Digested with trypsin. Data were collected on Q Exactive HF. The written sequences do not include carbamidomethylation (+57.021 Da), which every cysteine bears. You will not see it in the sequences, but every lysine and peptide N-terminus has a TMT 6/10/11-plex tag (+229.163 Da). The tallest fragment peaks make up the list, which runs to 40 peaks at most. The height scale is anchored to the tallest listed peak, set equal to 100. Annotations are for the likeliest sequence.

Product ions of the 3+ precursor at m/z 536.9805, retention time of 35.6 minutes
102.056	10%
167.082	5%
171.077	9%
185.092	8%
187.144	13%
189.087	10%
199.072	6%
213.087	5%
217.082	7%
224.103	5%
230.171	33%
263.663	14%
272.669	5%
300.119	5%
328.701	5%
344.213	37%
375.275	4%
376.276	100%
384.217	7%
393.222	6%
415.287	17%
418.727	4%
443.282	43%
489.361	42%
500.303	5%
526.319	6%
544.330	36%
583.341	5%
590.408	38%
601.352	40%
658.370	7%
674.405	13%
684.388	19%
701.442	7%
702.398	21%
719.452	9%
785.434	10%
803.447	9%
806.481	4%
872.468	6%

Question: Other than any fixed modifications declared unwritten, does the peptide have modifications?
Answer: No, there is none to report.

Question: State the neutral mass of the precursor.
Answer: The m/z less the proton mass (1.00728), all multiplied by 3, is 1607.920 Da.

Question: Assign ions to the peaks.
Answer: 102.056 imm E, 171.077 int(TS-H2O), 189.087 int(TS), 199.072 int(SE-H2O), 217.082 int(SE), 230.171 cleaved tag, 344.213 b1+, 376.276 y1+, 415.287 a2+, 443.282 b2+, 489.361 y2+, 526.319 b3-H2O+, 544.330 b3+, 583.341 b4-H2O+, 590.408 y3+, 601.352 b4+, 674.405 a5+, 684.388 b5-H2O+, 701.442 y4-H2O+, 702.398 b5+, 719.452 y4+, 785.434 b6-H2O+, 803.447 b6+, 806.481 y5+, 872.468 b7-H2O+

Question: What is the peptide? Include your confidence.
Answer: NVTGTTSETIK (very strong, 99%)